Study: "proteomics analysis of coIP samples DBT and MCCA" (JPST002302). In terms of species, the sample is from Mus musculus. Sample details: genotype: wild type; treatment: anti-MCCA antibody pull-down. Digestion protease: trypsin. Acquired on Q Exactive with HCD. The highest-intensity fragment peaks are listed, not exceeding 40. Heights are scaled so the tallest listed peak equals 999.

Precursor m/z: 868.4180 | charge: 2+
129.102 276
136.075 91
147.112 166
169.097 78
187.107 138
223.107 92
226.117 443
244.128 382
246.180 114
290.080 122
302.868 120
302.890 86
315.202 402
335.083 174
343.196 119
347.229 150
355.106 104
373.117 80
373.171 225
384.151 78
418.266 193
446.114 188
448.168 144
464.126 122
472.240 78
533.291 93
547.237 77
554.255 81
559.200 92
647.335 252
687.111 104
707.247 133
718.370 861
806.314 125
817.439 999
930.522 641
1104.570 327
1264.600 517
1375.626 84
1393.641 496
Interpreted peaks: none made
Peptide: no peptide assigned
Neutral mass: 1734.821 Da